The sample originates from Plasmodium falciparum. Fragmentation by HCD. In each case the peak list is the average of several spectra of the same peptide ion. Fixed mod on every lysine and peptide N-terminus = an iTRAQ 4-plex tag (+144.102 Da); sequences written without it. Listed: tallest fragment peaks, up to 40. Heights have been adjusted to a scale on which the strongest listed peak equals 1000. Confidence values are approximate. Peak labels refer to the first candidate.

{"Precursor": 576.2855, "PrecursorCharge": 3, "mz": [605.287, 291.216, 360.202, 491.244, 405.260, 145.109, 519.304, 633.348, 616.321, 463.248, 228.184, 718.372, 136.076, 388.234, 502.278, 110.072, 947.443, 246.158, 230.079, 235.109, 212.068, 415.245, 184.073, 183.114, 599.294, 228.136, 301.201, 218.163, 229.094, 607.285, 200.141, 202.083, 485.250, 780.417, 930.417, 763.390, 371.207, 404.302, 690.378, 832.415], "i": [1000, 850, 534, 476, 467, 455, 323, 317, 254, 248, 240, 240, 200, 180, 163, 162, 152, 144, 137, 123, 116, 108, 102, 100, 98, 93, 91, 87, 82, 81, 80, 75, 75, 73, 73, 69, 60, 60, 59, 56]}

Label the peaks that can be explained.
291.22,y1 +K
405.26,y2 +N
519.30,y3 +N
633.35,y4 +N
780.42,y5 +F
246.16,b1 +T
360.20,b2 +N
491.24,b3 +M
605.29,b4 +N
718.37,b5 +L
832.42,b6 +N
947.44,b7 +D
388.23,y2-NH3
502.28,y3-NH3
616.32,y4-NH3
763.39,y5-NH3
930.42,b7-NH3
218.16,a1
463.25,a3
690.38,a5
200.14,internal-NL-CO
202.08,internal-ND-CO
228.14,internal-NL
229.09,internal-NN
230.08,internal-ND
145.11,cleaved tag

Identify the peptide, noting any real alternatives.
TNMNLNDFNNNK
Match confidence: 99%

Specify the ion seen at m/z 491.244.
That's b3 at m/z 491.244, in other words the first 3 residues (TNM), charge 1+.

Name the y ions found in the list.
y1, y2, y3, y4 and y5.